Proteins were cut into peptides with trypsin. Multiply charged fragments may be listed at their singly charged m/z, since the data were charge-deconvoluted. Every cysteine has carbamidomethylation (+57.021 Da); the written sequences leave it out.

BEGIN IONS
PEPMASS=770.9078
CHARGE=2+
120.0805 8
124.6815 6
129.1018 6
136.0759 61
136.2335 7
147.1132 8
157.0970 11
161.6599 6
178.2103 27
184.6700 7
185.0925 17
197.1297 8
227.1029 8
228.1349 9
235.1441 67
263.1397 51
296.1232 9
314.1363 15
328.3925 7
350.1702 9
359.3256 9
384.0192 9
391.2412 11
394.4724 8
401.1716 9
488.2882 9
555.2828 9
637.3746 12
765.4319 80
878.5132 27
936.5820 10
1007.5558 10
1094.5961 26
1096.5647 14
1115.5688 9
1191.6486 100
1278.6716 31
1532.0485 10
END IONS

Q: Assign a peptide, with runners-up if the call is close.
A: VYSPSQ(+0.98)IGAFVLMK
Confidence in the match: firm

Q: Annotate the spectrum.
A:
120.0805: immonium F
129.1018: y1-H2O
136.0759: immonium Y
147.1132: y1
157.0970: int(SP-CO)
185.0925: int(SP)
235.1441: a2
263.1397: b2
296.1232: int(PSQ(+0.98)-H2O)
314.1363: int(PSQ(+0.98))
350.1702: b3
391.2412: y3
637.3746: y5
765.4319: y7
878.5132: y8
1007.5558: y9
1094.5961: y10
1191.6486: y11
1278.6716: y12

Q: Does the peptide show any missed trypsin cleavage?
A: There are none.

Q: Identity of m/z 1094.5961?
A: You are looking at y10 at m/z 1094.5961, which corresponds to the last 10 residues (SQIGAFVLMK), charge 1+.